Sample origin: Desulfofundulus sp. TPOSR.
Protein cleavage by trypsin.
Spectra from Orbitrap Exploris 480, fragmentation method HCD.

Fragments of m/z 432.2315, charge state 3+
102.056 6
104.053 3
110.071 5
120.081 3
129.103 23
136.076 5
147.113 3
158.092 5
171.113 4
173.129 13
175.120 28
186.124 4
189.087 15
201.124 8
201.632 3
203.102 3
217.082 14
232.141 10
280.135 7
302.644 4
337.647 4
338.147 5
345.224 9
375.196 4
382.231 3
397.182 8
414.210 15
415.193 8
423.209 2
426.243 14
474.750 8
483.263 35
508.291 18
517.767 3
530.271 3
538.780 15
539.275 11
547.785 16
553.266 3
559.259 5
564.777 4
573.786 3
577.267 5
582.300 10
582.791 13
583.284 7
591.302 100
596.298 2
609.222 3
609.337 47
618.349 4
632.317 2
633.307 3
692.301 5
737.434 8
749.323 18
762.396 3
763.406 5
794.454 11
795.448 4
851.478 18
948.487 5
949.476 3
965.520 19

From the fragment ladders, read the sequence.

At charge 3+, a precursor m/z of 432.2315 gives a neutral mass of 1293.673 Da.

Beginning at water plus a proton (19.018), read the y ions from the C-terminus:
y1 175.120: +156.102 = R
y2 232.141: +57.021 = G
y3 345.224: +113.083 = L/I
y4 508.291: +163.067 = Y
y5 609.337: +101.046 = T
y6 737.434: +128.097 = K
y7 794.454: +57.020 = G
y8 851.478: +57.024 = G
y9 965.520: +114.042 = N
Interval from the last y ion to the full peptide (MH+): 329.16 = an unread stretch

Combined: <329.16>NGGKTYLGR. These steps give only the mass of each gap. I and L are not distinguished.

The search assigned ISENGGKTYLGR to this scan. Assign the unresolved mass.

329.16 = ISE (calculated 329.159)
Whole peptide: calculated 1293.668 Da, measured 1293.673.

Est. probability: 0.99
Annotation:
ion	m/z
y11^2	591.302
y5	609.337
y9^2	483.263
y1	175.120
y9	965.520
y8	851.478
y4	508.291
y10^2	547.785
y10-H2O^2	538.780
internal SE-CO	189.087
y8^2	426.243
internal SE	217.082
y11-NH3^2	582.791
a2	173.129
y10-NH3^2	539.275
y7	794.454
y11-H2O^2	582.300
y2	232.141
y3	345.224
y9-NH3^2	474.750
y6	737.434
b2	201.124
immonium E	102.056
y9-NH3	948.487
immonium Y	136.076
y1-NH3	158.092
internal GK	186.124
internal LG	171.113